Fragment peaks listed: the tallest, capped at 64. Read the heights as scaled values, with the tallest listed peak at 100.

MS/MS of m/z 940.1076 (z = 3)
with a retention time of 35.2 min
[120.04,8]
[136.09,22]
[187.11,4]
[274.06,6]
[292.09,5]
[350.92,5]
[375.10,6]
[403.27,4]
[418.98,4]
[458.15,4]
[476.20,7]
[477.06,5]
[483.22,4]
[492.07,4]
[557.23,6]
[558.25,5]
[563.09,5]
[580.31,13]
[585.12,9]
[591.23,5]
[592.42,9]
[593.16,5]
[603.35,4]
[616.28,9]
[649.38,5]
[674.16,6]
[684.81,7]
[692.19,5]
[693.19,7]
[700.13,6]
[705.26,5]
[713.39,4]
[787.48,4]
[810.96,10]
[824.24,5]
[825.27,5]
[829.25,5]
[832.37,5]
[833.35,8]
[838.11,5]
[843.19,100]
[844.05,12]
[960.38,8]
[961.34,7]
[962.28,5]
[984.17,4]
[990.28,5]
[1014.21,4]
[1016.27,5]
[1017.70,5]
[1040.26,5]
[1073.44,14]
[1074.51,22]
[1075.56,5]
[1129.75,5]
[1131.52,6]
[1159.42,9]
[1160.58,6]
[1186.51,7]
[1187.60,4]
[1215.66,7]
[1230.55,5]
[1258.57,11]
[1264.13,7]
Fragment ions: y9 1159.42 | y9(2+) 580.31 | y10 1230.55 | y10(2+) 616.28 | y18(2+) 1074.51 | y19(2+) 1131.52 | y21(2+) 1215.66 | y21(3+) 810.96 | y22(2+) 1264.13 | y22(3+) 843.19 | b3 292.09 | b6 557.23 | b3-H2O 274.06 | b12-NH3 1258.57 | imm(F) 120.04 | imm(Y) 136.09 | y9 M+1 1160.58
Top candidate: GAYPPANAELMC[+57.0215]EALAGLC[+57.0215]EHFQLR (confidence 90%)
Elemental formula: C122H188N34O37S3; Calculated monoisotopic mass: 2817.3037 Da; Precursor mass error: -1.0 ppm; Backbone bonds with an ion: 6 of 24; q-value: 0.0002; Protein match: Integrator complex subunit 7 (defl, Q9VT41); Position in protein: 440-464; Measured neutral mass: 2817.301 Da; Order not fixed by the main ion series: G1-Y3, P5-A6, A8-L15, G17-R25

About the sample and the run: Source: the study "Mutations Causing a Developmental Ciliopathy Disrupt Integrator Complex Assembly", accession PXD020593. Species listed for the study: Drosophila melanogaster and Homo sapiens. The study identifies INTS13 germline variants in families with an oral-facial-digital ciliopathy and tests how they affect Integrator complex assembly. These runs are affinity pull-downs from nuclear extracts of S2 cells expressing tagged wild-type INTS13, the two patient-derived INTS13 variants, or INTS15, compared with control pull-downs, to identify co-purifying Integrator subunits. The protease here was trypsin. The instrument was Orbitrap Fusion. Expect fragment mass errors of up to 0.5 m/z.